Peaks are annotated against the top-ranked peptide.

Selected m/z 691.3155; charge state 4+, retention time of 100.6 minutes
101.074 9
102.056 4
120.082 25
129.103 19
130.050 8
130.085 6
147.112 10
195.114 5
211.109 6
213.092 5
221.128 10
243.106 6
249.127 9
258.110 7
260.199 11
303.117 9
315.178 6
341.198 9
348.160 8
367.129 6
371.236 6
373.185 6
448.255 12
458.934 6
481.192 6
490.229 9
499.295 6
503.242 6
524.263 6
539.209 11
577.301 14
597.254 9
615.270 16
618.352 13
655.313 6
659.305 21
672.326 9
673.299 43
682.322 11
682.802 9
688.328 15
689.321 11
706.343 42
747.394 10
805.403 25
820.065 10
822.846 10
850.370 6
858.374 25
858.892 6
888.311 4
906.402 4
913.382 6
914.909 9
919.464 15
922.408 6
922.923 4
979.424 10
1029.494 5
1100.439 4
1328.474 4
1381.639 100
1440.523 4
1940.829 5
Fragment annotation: 102.056: immonium E | 120.082: immonium F | 129.103: y(1)-H2O | 130.085: y(1)-NH3 | 147.112: y(1) | 258.110: int EQ | 260.199: y(2) | 348.160: int FAE | 371.236: y(3)-NH3 | 448.255: b(4) | 499.295: y(4)-H2O | 524.263: b(9)^2 | 577.301: b(5) | 615.270: y(13)^3 | 618.352: y(5) | 688.328: b(6)-H2O | 689.321: b(6)-NH3 | 706.343: b(6) | 747.394: y(6) | 805.403: b(7) | 822.846: y(11)^2 | 858.374: y(12)^2 | 913.382: y(13)-H2O^2 | 919.464: b(8) | 922.408: y(13)^2 | 979.424: y(14)^2 | 1029.494: b(9)-H2O | 1940.829: y(14)-NH3
Proposed peptide: KTFAEEVNQAFRDAC(gsh)ETEQLK
Est. probability: 80%
Lower-ranked matches: none in contention
Observed mass: 2761.233 Da

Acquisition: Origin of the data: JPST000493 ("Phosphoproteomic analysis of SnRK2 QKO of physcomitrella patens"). The sample: organism: Physcomitrella patens. Protein cleavage by trypsin. Data were collected on TripleTOF 5600.